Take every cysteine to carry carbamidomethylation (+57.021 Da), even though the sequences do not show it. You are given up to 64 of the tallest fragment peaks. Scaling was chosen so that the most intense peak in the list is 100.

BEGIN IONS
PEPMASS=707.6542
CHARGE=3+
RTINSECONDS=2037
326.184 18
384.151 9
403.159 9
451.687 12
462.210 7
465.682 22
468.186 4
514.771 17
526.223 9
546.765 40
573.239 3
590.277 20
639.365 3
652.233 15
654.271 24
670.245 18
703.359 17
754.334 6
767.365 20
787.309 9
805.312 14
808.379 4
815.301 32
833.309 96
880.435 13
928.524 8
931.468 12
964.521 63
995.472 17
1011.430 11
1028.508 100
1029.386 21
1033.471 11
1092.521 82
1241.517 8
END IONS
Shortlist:
  ENSHSDYPVPDLLQM[Oxidation]M[Oxidation]GR (99%)
PTMs: oxidation on M15 and oxidation on M16
Monoisotopic mass: 2119.9303 Da
Precursor error: +4.9 ppm
Cleavages seen: 9 of 17
Order not fixed by the main ion series: E1-H4, S5-D6, Q14-R18
Assignments: 833.31 b7; 1092.52 y9; 546.77 y9++; 815.30 b7-H2O; 654.27 y5; 465.68 b8++; 590.28 y5-CH4SO; 767.37 y6; 670.25 b6; 703.36 y6-CH4SO; 995.47 y8; 652.23 b6-H2O; 805.31 a7; 880.44 y7; 931.47 y8-CH4SO; 1011.43 b9-H2O; 1241.52 b11; 468.19 b4

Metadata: The sample under study is from Arabidopsis thaliana. Recorded for this sample: strain: Col-0; time: 2.5 weeks growth; medium: soil, 16 hour photoperiod. Protease: trypsin. Instrument | Q Exactive.